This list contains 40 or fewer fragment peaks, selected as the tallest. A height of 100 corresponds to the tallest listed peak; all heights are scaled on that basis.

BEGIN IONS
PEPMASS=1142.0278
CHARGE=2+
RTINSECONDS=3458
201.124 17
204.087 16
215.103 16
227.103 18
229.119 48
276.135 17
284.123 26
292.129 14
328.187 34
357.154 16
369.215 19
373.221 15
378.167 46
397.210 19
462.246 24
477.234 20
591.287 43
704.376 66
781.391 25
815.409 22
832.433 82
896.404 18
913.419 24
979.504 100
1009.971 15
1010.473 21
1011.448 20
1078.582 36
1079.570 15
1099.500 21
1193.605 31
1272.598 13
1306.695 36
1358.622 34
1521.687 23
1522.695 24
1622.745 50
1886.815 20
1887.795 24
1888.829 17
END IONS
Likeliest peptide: YTPEGITYSFIDDSASYPTR
Probability correct: 90%
Elemental formula: C103H147N23O36 | Calculated monoisotopic mass: 2282.0379 Da | Intensity explained: 23% | Bonds covered: 8 of 19 | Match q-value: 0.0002
Peaks accounted for: 373.221 y3 | 781.391 y7 | 896.404 y8 | 1011.448 y9 | 1358.622 y12 | 1521.687 y13 | 1622.745 y14 | 1009.971 y18^2 | 1272.598 b11 | 1010.473 y18^2 M+1 | 1522.695 y13 M+1

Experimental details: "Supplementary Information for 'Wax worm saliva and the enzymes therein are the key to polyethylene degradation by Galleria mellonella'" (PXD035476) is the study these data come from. The sample was taken from Galleria mellonella. Conditions of this sample: material: saliva; time: larva; medium: beeswax. Enzyme used for proteolysis: trypsin. Instrument of acquisition: Q Exactive HF.